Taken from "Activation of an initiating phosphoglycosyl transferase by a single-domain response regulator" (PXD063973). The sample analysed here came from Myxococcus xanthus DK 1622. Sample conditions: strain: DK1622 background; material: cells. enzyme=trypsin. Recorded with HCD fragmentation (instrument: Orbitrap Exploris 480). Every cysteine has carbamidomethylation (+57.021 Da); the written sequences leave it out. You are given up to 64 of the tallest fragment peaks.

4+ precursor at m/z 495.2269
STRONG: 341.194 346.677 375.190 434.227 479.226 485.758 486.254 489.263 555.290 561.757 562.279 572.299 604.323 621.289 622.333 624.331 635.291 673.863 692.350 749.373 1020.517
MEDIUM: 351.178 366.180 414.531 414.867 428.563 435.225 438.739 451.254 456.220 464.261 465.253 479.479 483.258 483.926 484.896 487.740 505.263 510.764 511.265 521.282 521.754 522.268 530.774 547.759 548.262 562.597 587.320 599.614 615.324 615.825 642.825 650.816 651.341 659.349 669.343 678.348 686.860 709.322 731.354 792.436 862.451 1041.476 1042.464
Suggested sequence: VEKDTDRDYFM(+15.99)GASEAK (0.90)
Modified residues: oxidation on M11 | Calculated mass: 1976.8786 Da | Precursor error: -0.0 ppm | Backbone bonds with an ion: 5 of 16 | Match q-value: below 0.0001
Fragment ions: 434.227 -> y4 | 505.263 -> y5 | 562.279 -> y6 | 709.322 -> y7 | 561.757 -> b9(2+) | 635.291 -> b10(2+) | 479.226 -> prec-CH4SO(4+) | 479.479 -> prec-CH4SO(4+)+i